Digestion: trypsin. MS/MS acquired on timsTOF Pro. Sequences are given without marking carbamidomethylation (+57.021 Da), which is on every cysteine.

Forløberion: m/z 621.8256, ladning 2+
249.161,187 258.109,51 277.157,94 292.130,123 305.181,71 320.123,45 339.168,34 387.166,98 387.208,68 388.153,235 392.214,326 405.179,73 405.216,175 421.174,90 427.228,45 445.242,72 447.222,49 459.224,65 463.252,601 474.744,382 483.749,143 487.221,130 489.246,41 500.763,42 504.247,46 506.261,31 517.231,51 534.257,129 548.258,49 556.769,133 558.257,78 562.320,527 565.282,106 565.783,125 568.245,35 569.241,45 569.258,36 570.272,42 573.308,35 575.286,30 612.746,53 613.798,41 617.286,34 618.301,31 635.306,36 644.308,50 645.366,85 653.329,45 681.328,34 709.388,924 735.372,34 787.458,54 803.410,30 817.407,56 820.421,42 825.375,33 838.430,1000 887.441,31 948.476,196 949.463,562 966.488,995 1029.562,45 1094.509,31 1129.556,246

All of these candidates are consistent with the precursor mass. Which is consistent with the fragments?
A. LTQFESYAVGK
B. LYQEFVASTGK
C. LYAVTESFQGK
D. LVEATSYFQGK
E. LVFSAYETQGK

Best fit: B
Looking at matched b and y ions, we get 2 for A, 14 for B, 5 for C, 2 for D and 2 for E.

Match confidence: 0.99
What each peak is: 249.16 (a2); 258.11 (internal-QE); 277.16 (b2); 292.13 (internal-YQ); 305.18 (y3); 387.17 (internal-QEF-H2O); 387.21 (b3-H2O); 392.21 (y4); 405.18 (internal-QEF); 405.22 (b3); 421.17 (internal-YQE); 445.24 (y5-H2O); 447.22 (internal-EFVA); 463.25 (y5); 474.74 (y9-H2O^2+); 483.75 (y9^2+); 504.25 (internal-QEFV); 506.26 (a4); 517.23 (b4-NH3); 534.26 (b4); 556.77 (y10-NH3^2+); 562.32 (y6); 565.28 (y10^2+); 565.78 (y10^2+ 13C); 568.25 (internal-YQEF); 653.33 (a5); 681.33 (b5); 709.39 (y7); 820.42 (y8-H2O); 838.43 (y8); 948.48 (y9-H2O); 949.46 (y9-NH3); 966.49 (y9); 1129.56 (y10)